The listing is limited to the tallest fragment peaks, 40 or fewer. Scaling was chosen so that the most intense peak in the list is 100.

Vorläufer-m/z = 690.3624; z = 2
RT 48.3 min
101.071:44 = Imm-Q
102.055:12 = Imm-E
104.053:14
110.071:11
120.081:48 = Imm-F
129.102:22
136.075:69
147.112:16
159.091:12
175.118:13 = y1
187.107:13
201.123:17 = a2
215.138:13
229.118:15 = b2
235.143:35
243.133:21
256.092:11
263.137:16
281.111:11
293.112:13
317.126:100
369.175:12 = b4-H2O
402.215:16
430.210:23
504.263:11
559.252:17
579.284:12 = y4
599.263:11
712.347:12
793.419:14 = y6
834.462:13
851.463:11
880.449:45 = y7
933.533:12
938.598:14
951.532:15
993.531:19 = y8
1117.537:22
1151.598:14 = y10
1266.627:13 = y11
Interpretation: IDGTLSTIEFQR - firm, 99%
Formula: C60H98N16O21
Precursor error: +0.7 ppm
Bonds covered: 7 of 11
Protein: Charged multivesicular body protein 4b-like (LOC116300389, A0A6P8IEC3)
Residues: 76-87
Precursor neutral mass: 1378.710 Da
Order not shown by the fragments: G3-T4, T7-I8, E9-Q11

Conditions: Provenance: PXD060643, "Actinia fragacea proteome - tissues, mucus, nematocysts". The sample originates from Actinia fragacea. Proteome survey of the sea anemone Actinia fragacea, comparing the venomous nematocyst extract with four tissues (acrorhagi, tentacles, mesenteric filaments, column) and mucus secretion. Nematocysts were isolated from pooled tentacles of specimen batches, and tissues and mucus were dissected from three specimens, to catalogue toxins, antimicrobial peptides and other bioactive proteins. Conditions of this sample: extract: SDT buffer protein extract, trypsin digest. Digest: trypsin. The measurements used Q Exactive HF as the mass spectrometer and HCD for fragmentation.